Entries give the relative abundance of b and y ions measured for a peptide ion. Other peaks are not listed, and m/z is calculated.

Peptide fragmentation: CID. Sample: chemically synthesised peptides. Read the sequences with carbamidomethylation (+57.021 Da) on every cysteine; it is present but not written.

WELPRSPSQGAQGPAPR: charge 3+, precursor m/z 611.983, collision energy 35
175.119 : 0.3 y1
220.634 : 0.7 y4++
249.145 : 0.7 y5++
272.172 : 5.0 y2
313.174 : 1.8 y6++
316.129 : 28.6 b2
343.209 : 0.5 y3
348.693 : 0.6 y7++
377.204 : 1.3 y8++
385.203 : 0.7 b6++
429.213 : 12.7 b3
433.730 : 0.5 b7++
440.262 : 12.9 y4
441.233 : 4.7 y9++
477.246 : 0.9 b8++
484.749 : 1.6 y10++
497.283 : 21.7 y5
526.266 : 0.5 b4
533.275 : 3.1 y11++
541.275 : 4.9 b9++
569.786 : 3.4 b10++
576.791 : 2.1 y12++
605.304 : 6.4 b11++
625.342 : 12.3 y6
654.842 : 1.9 y13++
682.367 : 0.8 b5
696.379 : 2.3 y7
697.844 : 12.8 b13++
703.368 : 61.2 y14++
746.371 : 0.3 b14++
753.400 : 8.4 y8
759.910 : 100.0 y15++
769.399 : 0.6 b6
781.889 : 5.8 b15++
824.432 : 18.3 y16++
830.416 : 1.0 b16++
866.452 : 0.3 b7
881.459 : 0.8 y9
953.484 : 1.4 b8
968.491 : 0.4 y10
1065.544 : 0.6 y11
1081.542 : 1.5 b9
1138.564 : 0.7 b10
1152.576 : 0.1 y12
1209.601 : 1.0 b11

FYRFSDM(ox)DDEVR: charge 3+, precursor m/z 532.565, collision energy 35
175.119 : 5.3 y1
202.119 : 0.2 y3++
234.124 : 0.5 b3++
259.632 : 0.7 y4++
274.187 : 26.1 y2
307.658 : 0.5 b4++
311.139 : 7.8 b2
317.146 : 1.2 y5++
351.174 : 1.9 b5++
390.663 : 22.4 y6++
403.230 : 18.5 y3
408.687 : 13.7 b6++
448.177 : 9.5 y7++
467.240 : 11.5 b3
482.205 : 19.1 b7++
491.693 : 5.1 y8++
518.257 : 32.6 y4
539.719 : 3.9 b8++
565.227 : 11.3 y9++
597.232 : 18.4 b9++
614.309 : 7.0 b4
633.284 : 59.2 y5
643.278 : 100.0 y10++
661.753 : 17.1 b10++
701.341 : 10.7 b5
724.809 : 43.8 y11++
780.319 : 9.3 y6
816.367 : 22.4 b6
895.346 : 3.5 y7
963.403 : 1.7 b7
982.378 : 0.5 y8
1078.430 : 0.5 b8
1129.447 : 0.2 y9
1193.457 : 0.4 b9
1322.499 : 0.4 b10

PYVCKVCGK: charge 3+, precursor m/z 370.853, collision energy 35
147.113 : 1.0 y1
204.134 : 2.9 y2
232.120 : 6.8 y4++
261.123 : 14.4 b2
296.168 : 1.3 y5++
324.662 : 1.7 b5++
360.192 : 8.0 b3
364.165 : 15.6 y3
374.197 : 0.1 b6++
376.183 : 8.7 y6++
425.717 : 57.6 y7++
454.212 : 0.9 b7++
463.233 : 17.0 y4
482.723 : 1.8 b8++
507.249 : 100.0 y8++
520.222 : 5.1 b4
591.328 : 7.1 y5
648.317 : 3.2 b5
747.386 : 0.4 b6
751.359 : 6.3 y6
850.427 : 0.2 y7

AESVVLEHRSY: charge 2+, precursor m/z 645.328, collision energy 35
182.081 : 1.1 y1
201.087 : 9.4 b2
269.113 : 3.2 y2
288.119 : 10.2 b3
346.162 : 0.7 y5++
387.187 : 9.6 b4
402.704 : 4.8 y6++
425.214 : 26.7 y3
433.224 : 0.9 b8++
452.238 : 23.5 y7++
486.256 : 6.7 b5
501.772 : 15.2 y8++
511.275 : 33.9 b9++
545.288 : 62.6 y9++
554.791 : 65.7 b10++
562.273 : 75.7 y4
599.340 : 5.1 b6
609.809 : 8.5 y10++
691.316 : 67.9 y5
728.383 : 3.5 b7
804.400 : 100.0 y6
865.441 : 12.6 b8
903.468 : 66.3 y7
1002.537 : 5.3 y8
1021.543 : 3.4 b9
1089.569 : 9.7 y9
1108.575 : 2.1 b10
1218.611 : 0.2 y10

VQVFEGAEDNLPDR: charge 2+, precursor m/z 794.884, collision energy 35
228.134 : 5.7 b2
290.146 : 2.0 y2
327.203 : 17.1 b3
387.199 : 100.0 y3
465.220 : 0.2 y8++
474.271 : 6.2 b4
500.283 : 19.1 y4
558.252 : 5.7 y10++
603.314 : 22.6 b5
614.326 : 16.5 y5
631.786 : 4.6 y11++
660.335 : 6.8 b6
681.320 : 6.5 y12++
729.353 : 26.5 y6
731.372 : 21.4 b7
745.350 : 3.2 y13++
858.395 : 29.1 y7
860.415 : 13.7 b8
929.432 : 14.6 y8
975.442 : 11.5 b9
986.454 : 72.0 y9
1089.485 : 9.9 b10
1115.496 : 32.2 y10
1202.569 : 76.1 b11
1262.565 : 56.8 y11
1299.622 : 1.7 b12
1361.633 : 34.7 y12
1414.649 : 3.2 b13

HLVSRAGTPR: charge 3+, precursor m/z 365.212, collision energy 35
126.079 : 0.1 b2++
136.589 : 1.5 y2++
175.119 : 3.2 y1
187.113 : 0.9 y3++
219.129 : 0.5 b4++
251.143 : 25.7 y5++
251.150 : 25.7 b2
272.172 : 12.2 y2
297.180 : 4.5 b5++
329.193 : 3.5 y6++
332.698 : 4.7 b6++
350.219 : 11.6 b3
361.209 : 0.2 b7++
372.709 : 5.8 y7++
373.219 : 5.8 y3
411.733 : 4.3 b8++
422.243 : 100.0 y8++
430.241 : 2.7 y4
437.251 : 2.3 b4
460.259 : 10.5 b9++
478.785 : 86.0 y9++
501.278 : 2.7 y5
593.352 : 0.1 b5
664.389 : 0.1 b6

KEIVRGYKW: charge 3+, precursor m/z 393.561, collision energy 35
167.100 : 0.1 y2++
186.118 : 0.1 b3++
205.097 : 13.8 y1
248.631 : 0.2 y3++
258.145 : 0.5 b2
277.142 : 0.1 y4++
313.703 : 1.1 b5++
333.192 : 3.4 y2
355.193 : 0.9 y5++
371.229 : 0.8 b3
404.727 : 3.2 y6++
423.745 : 1.6 b7++
461.269 : 40.5 y7++
470.297 : 1.8 b4
525.790 : 100.0 y8++
553.277 : 1.6 y4
626.398 : 0.1 b5
683.420 : 0.1 b6
709.378 : 0.5 y5
808.446 : 0.9 y6
846.483 : 10.5 b7
921.531 : 0.1 y7

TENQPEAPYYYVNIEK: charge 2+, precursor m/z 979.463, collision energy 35
345.140 : 1.2 b3
389.239 : 1.4 y3
473.199 : 11.3 b4
503.282 : 6.1 y4
546.274 : 0.9 y8++
570.252 : 2.3 b5
594.800 : 1.0 y9++
602.351 : 5.3 y5
630.319 : 1.8 y10++
694.840 : 0.7 y11++
699.294 : 5.1 b6
743.367 : 6.0 y12++
765.414 : 13.5 y6
770.332 : 14.6 b7
807.396 : 2.6 y13++
864.417 : 7.4 y14++
867.384 : 0.5 b8
928.477 : 5.3 y7
928.939 : 5.3 y15++
1030.448 : 2.3 b9
1091.541 : 1.0 y8
1188.594 : 68.2 y9
1193.511 : 6.8 b10
1259.631 : 11.1 y10
1356.574 : 3.0 b11
1388.673 : 3.4 y11
1455.643 : 7.7 b12
1485.726 : 100.0 y12
1569.686 : 2.1 b13
1613.785 : 1.5 y13
1682.770 : 6.3 b14

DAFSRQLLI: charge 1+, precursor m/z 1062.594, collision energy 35
334.140 : 0.6 b3
358.270 : 0.1 y3
421.172 : 0.4 b4
486.329 : 0.5 y4
577.273 : 6.6 b5
642.430 : 1.3 y5
705.331 : 3.0 b6
729.462 : 1.5 y6
818.416 : 3.8 b7
876.530 : 2.5 y7
931.500 : 14.1 b8
947.567 : 100.0 y8

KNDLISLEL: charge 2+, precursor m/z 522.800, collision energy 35
236.132 : 0.1 b4++
243.145 : 25.9 b2
261.145 : 19.3 y2
292.674 : 0.1 b5++
336.190 : 0.1 b6++
358.172 : 0.6 b3
374.229 : 6.7 y3
392.732 : 2.7 b7++
457.253 : 47.4 b8++
461.261 : 68.2 y4
471.256 : 9.9 b4
574.345 : 8.0 y5
584.340 : 100.0 b5
671.372 : 10.3 b6
687.429 : 0.6 y6
784.456 : 43.4 b7
802.456 : 0.5 y7
913.499 : 47.6 b8
916.499 : 0.1 y8

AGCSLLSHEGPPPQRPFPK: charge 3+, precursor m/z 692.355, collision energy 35
196.121 : 0.5 y3++
244.166 : 6.7 y2
289.096 : 4.0 b3
322.698 : 2.6 y5++
376.129 : 4.5 b4
386.727 : 2.9 y6++
391.234 : 4.3 y3
435.253 : 2.4 y7++
478.219 : 2.7 b9++
483.780 : 7.0 y8++
488.287 : 9.4 y4
489.213 : 9.3 b5
506.729 : 2.1 b10++
532.306 : 17.4 y9++
555.256 : 14.3 b11++
560.817 : 37.8 y10++
602.297 : 18.5 b6
603.782 : 10.2 b12++
625.338 : 18.9 y11++
644.388 : 13.4 y5
652.309 : 4.1 b13++
689.329 : 0.3 b7
716.338 : 2.1 b14++
737.383 : 81.2 y13++
772.446 : 3.2 y6
793.926 : 100.0 y14++
794.388 : 100.0 b15++
826.388 : 7.6 b8
842.915 : 4.3 b16++
850.468 : 38.0 y15++
869.499 : 20.7 y7
893.984 : 94.4 y16++
916.449 : 26.9 b17++
955.430 : 18.1 b9
966.552 : 29.3 y8
973.999 : 22.7 y17++
1002.510 : 8.1 y18++
1012.452 : 14.8 b10
1063.605 : 5.2 y9
1109.504 : 5.0 b11
1120.626 : 5.4 y10
1249.669 : 0.2 y11
1303.610 : 0.3 b13
1386.728 : 0.3 y12

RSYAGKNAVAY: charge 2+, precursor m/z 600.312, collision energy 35
182.081 : 6.8 y1
244.140 : 7.6 b2
253.118 : 17.9 y2
268.135 : 6.1 b5++
332.182 : 4.7 b6++
333.184 : 0.3 y6++
352.187 : 3.8 y3
389.204 : 26.2 b7++
407.204 : 39.7 b3
423.224 : 2.8 y4
424.722 : 54.7 b8++
474.257 : 100.0 b9++
478.241 : 93.8 b4
509.775 : 97.5 b10++
522.261 : 0.1 y10++
535.262 : 45.2 b5
537.267 : 2.1 y5
663.357 : 92.4 b6
665.362 : 2.2 y6
722.383 : 3.3 y7
777.400 : 25.9 b7
793.420 : 1.8 y8
848.437 : 40.1 b8
947.506 : 38.9 b9
956.484 : 1.0 y9
1018.543 : 2.6 b10
1043.516 : 3.5 y10

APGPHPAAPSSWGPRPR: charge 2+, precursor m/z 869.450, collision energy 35
272.172 : 2.3 y2
323.171 : 0.3 b4
350.182 : 0.1 b8++
428.273 : 0.1 y3
442.225 : 4.4 b10++
460.230 : 13.1 b5
520.275 : 0.4 y9++
525.326 : 2.1 y4
555.794 : 0.6 y10++
557.283 : 1.6 b6
582.347 : 2.9 y5
591.312 : 0.6 y11++
607.291 : 0.3 b13++
628.320 : 5.8 b7
639.839 : 22.3 y12++
655.817 : 0.2 b14++
699.357 : 16.2 b8
708.368 : 11.0 y13++
733.868 : 2.9 b15++
756.895 : 46.2 y14++
768.426 : 7.1 y6
782.394 : 12.5 b16++
785.405 : 100.0 y15++
796.410 : 1.5 b9
833.932 : 18.2 y16++
855.458 : 3.9 y7
883.442 : 5.9 b10
942.490 : 0.8 y8
970.474 : 1.9 b11
1039.543 : 14.9 y9
1110.580 : 6.3 y10
1156.553 : 3.4 b12
1181.617 : 2.2 y11
1213.575 : 2.4 b13
1278.670 : 23.0 y12
1310.628 : 0.3 b14
1415.729 : 1.1 y13
1466.729 : 3.9 b15
1512.782 : 0.9 y14
1563.781 : 1.1 b16
1569.803 : 1.0 y15